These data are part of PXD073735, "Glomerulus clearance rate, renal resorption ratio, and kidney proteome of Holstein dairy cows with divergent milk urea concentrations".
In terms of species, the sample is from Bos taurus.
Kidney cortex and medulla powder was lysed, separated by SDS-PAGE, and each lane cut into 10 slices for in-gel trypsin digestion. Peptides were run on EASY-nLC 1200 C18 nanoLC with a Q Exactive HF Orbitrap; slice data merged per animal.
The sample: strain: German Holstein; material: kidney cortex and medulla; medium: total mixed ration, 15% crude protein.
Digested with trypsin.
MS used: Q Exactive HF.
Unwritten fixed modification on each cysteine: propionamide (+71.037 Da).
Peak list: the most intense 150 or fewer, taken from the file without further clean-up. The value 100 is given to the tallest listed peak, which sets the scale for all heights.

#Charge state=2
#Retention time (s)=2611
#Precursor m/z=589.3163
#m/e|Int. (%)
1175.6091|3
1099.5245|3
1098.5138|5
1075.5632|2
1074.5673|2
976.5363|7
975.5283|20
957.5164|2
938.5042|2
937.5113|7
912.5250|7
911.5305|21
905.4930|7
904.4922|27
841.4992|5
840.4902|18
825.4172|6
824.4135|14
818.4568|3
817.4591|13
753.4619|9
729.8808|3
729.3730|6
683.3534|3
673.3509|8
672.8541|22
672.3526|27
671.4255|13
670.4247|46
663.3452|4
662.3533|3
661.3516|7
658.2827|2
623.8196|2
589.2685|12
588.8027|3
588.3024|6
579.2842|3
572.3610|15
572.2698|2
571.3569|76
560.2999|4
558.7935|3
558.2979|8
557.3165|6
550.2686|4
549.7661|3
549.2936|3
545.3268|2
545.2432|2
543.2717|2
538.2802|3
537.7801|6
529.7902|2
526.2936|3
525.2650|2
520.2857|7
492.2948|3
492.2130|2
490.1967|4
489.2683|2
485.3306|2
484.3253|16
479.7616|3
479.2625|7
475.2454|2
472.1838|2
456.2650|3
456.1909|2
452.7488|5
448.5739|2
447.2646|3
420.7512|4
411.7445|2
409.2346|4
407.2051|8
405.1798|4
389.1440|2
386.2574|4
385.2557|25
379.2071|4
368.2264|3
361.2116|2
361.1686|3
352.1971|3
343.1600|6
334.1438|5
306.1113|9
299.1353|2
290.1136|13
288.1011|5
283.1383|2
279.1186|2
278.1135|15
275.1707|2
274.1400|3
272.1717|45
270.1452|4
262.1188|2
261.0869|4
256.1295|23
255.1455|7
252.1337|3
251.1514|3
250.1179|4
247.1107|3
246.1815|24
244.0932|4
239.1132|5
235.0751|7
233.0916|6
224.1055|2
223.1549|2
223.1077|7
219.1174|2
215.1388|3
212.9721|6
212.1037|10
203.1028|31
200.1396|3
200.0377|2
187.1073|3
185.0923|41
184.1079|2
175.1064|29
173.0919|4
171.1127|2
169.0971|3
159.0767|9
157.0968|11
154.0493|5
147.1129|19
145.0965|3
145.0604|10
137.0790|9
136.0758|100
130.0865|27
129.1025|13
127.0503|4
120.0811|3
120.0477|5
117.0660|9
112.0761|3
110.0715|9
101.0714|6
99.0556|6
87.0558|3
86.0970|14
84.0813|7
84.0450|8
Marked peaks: 86.0970 [Imm-L/I], 145.0965 [int TA-CO], 159.0767 [int AS], 169.0971 [int VS-H2O], 173.0919 [int TA], 175.1064 [a2], 185.0923 [b2-H2O], 187.1073 [int VS], 203.1028 [b2], 219.1174 [int M(+15.99)V-CO], 235.0751 [int SM(+15.99)], 247.1107 [int M(+15.99)V], 255.1455 [y2-NH3], 256.1295 [b3-H2O], 272.1717 [y2], 274.1400 [b3], 288.1011 [int ASM(+15.99)-H2O], 306.1113 [int ASM(+15.99)], 334.1438 [int SM(+15.99)V], 343.1600 [b4-H2O], 361.1686 [b4], 368.2264 [y3-NH3], 385.2557 [y3], 386.2574 [y3 isotope], 405.1798 [int ASM(+15.99)V], 409.2346 [y7^2], 420.7512 [y8-CH4SO^2], 452.7488 [y8^2], 479.2625 [y9-H2O^2], 479.7616 [y9-H2O^2 isotope], 484.3253 [y4], 485.3306 [y4 isotope], 490.1967 [b5-H2O], 529.7902 [y10-H2O^2], 557.3165 [prec-CH4SO^2], 571.3569 [y5], 572.3610 [y5 isotope], 670.4247 [y6], 671.4255 [y6 isotope], 729.3730 [b8-CH4SO], 753.4619 [y7-CH4SO], 817.4591 [y7], 818.4568 [y7 isotope], 840.4902 [y8-CH4SO], 841.4992 [y8-CH4SO isotope], 904.4922 [y8], 905.4930 [y8 isotope], 911.5305 [y9-CH4SO], 957.5164 [y9-H2O], 975.5283 [y9], 976.5363 [y9 isotope]
Candidate peptides:
1. TTASM(+15.99)VSVLPR (99%)
Mods: oxidation on M5 | Molecular formula: C49H88N14O17S | Precursor mass error: +0.7 ppm | Explained intensity: 49% | Bonds covered: 8 of 10 | From protein: Secernin-2 (SCRN2, F1N3R0) | Protein positions: 285-295 | Precursor neutral mass: 1176.618 Da | Stretches of unproven order: P10-R11
Another precursor seems to contribute: GSYNPATHIYTAQDVK/3 at m/z 588.96, with 145.0604 [b2], 147.1129 [y1], 246.1815 [y2], 489.2683 [y4], 560.2999 [y5], 661.3516 [y6], 824.4135 [y7], 1175.6091 [y10]